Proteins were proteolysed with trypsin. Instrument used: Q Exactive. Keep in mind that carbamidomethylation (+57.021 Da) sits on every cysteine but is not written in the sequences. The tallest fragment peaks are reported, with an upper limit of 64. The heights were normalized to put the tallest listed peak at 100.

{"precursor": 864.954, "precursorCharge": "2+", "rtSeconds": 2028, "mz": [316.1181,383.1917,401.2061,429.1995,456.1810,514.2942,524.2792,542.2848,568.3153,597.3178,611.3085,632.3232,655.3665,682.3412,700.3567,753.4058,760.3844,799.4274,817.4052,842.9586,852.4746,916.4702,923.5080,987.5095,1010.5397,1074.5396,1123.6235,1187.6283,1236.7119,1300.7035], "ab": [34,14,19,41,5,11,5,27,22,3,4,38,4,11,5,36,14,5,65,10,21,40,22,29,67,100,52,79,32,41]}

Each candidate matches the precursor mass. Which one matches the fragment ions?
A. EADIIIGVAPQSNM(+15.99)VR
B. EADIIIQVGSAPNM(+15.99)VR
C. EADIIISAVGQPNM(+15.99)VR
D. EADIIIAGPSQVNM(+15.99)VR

It's C: EADIIISAVGQPNM(+15.99)VR. Matches among the b and y ions: 7 for A, 8 for B, 12 for C and 7 for D.

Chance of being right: 99%
Interpreted peaks:
- 1074.5396: y(10)
- 1187.6283: y(11)
- 1010.5397: y(10)-CH4SO
- 817.4052: y(7)
- 1123.6235: y(11)-CH4SO
- 1300.7035: y(12)
- 429.1995: b(4)
- 916.4702: y(8)
- 632.3232: y(5)
- 753.4058: y(7)-CH4SO
- 316.1181: b(3)
- 1236.7119: y(12)-CH4SO
- 987.5095: y(9)
- 542.2848: b(5)
- 923.5080: y(9)-CH4SO
- 852.4746: y(8)-CH4SO
- 401.2061: a(4)
- 760.3844: y(6)
- 524.2792: b(5)-H2O
- 655.3665: b(6)